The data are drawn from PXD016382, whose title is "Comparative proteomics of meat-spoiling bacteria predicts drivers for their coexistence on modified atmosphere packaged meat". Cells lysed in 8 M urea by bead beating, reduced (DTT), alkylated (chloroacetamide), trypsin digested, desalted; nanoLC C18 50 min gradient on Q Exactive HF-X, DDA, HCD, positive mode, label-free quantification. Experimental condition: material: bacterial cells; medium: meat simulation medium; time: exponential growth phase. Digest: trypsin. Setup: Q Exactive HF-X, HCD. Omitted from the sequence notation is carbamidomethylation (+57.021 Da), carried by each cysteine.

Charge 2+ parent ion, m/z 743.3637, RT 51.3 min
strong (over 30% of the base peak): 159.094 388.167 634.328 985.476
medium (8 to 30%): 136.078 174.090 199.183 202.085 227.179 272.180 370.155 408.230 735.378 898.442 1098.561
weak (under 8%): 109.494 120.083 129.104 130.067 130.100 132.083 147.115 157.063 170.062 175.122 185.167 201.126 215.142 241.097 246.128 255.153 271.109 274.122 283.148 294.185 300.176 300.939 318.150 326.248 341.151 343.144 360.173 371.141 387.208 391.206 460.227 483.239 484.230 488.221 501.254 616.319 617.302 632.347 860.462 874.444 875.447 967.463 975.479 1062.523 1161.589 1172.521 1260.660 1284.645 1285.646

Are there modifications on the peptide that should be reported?
No, none.

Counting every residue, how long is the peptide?
12 amino acid residues.

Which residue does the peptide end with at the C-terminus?
The residue is lysine (K).

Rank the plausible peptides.
* NSWISYTPENFK: very high, 99%

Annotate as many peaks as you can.
120.083 F immonium, 129.104 y1-H2O, 136.078 Y immonium, 147.115 y1, 159.094 W immonium, 174.090 a2, 201.126 int IS, 202.085 b2, 246.128 int SW-CO, 272.180 int WI-CO, 274.122 int SW, 294.185 y2, 300.176 int WI, 341.151 int PEN, 360.173 a3, 370.155 b3-H2O, 371.141 b3-NH3, 387.208 int SWI, 388.167 b3, 391.206 y3-NH3, 408.230 y3, 483.239 b4-H2O, 484.230 b4-NH3, 488.221 int PENF, 501.254 b4, 616.319 y5-H2O, 617.302 y5-NH3, 634.328 y5, 735.378 y6, 898.442 y7, 967.463 y8-H2O, 985.476 y8, 1098.561 y9, 1284.645 y10, 1285.646 y10 iso1

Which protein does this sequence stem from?
PepSY domain-containing protein (BTBSAS_100026, A0A1D2L745, Brochothrix thermosphacta), residues 59 to 70.

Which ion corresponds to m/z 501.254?
The annotation at m/z 501.254 is b4, which stands for the first 4 residues (NSWI), charge 1+.

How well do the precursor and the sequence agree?
We calculate m/z 743.3541, so the error is +13.0 ppm.

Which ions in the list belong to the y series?
y1, y2, y3, y5, y6, y7, y8, y9 and y10.